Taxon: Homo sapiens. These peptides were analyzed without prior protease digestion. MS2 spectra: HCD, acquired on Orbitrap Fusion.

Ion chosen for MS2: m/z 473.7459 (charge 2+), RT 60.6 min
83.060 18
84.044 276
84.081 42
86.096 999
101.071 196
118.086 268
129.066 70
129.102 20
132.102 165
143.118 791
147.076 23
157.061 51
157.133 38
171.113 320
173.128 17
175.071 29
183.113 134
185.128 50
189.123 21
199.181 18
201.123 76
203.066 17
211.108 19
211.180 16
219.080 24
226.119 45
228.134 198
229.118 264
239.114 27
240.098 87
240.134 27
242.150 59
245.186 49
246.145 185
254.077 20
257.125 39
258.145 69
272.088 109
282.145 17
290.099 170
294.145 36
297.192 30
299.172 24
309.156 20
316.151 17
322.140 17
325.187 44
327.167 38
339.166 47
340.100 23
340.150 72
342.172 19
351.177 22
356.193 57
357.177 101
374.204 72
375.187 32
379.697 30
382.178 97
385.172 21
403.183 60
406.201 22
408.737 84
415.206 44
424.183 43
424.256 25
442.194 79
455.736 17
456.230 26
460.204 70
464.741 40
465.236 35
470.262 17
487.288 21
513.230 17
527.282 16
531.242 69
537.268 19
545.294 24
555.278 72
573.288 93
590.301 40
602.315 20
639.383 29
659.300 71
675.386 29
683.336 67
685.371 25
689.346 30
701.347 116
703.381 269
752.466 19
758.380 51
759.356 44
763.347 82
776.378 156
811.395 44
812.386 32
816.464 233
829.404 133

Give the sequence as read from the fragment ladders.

Precursor m/z = 473.7459, charge = 2+, neutral mass = 945.477 Da.

y series, C-terminal end first, starting from the mass of water plus a proton (19.018):
y1 118.086: +99.068 = V
y2 246.145: +128.059 = Q
y3 374.204: +128.059 = Q
y4 487.288: +113.084 = L/I
y5 602.315: +115.027 = D
y6 689.346: +87.031 = S
y7 776.378: +87.032 = S
What remains between the final y ion and the whole peptide (MH+)? 170.11 = a gap that could be A + V, or G + L/I

Stepping through the b ions from the N-terminus, beginning from a proton (1.007):
b2 171.113: +170.106 = a gap that could be A + V, or G + L/I
b3 258.145: +87.032 = S
b5 460.204: +202.059 = a gap that could be A + M, or C + V, or D + S
b6 573.288: +113.084 = L/I
b7 701.347: +128.059 = Q
b8 829.404: +128.057 = Q
What is left from the last b ion to MH+ less water: 99.07 = V

What the steps support is (170.106 Da)SSDLQQV; they leave the rest open. L stands for leucine or isoleucine, which have the same mass.

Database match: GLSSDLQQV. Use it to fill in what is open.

170.106 Da is GL, whose residues add up to 170.106.
Whole peptide: calculated 945.477 Da, measured 945.477.

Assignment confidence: 99%
Annotation:
m/z 86.096: L/I immonium
m/z 143.118: a2
m/z 171.113: b2
m/z 84.044: Q-NH3 immonium
m/z 118.086: y1
m/z 229.118: y2-NH3
m/z 228.134: y2-H2O
m/z 101.071: Q immonium
m/z 246.145: y2
m/z 290.099: internal SSD
m/z 776.378: y7
m/z 183.113: internal LS-H2O
m/z 829.404: b8
m/z 701.347: b7
m/z 272.088: internal SSD-H2O
m/z 357.177: y3-NH3
m/z 573.288: b6
m/z 442.194: b5-H2O
m/z 201.123: internal LS
m/z 374.204: y3
m/z 555.278: b6-H2O
m/z 460.204: b5
m/z 258.145: b3
m/z 683.336: b7-H2O
m/z 403.183: internal LSSD
m/z 242.150: internal LQ
m/z 356.193: y3-H2O
m/z 157.061: internal SS-H2O
m/z 759.356: y7-NH3
m/z 811.395: b8-H2O
m/z 464.741: precursor-H2O++
m/z 257.125: internal QQ
m/z 327.167: b4-H2O
m/z 465.236: precursor-NH3++
m/z 812.386: b8-NH3
m/z 689.346: y6
m/z 175.071: internal SS
m/z 240.134: b3-H2O
m/z 545.294: a6
m/z 147.076: internal SS-CO
m/z 487.288: y4
m/z 602.315: y5
m/z 316.151: internal SDL
m/z 470.262: y4-NH3
m/z 203.066: internal SD
m/z 173.128: internal LS-CO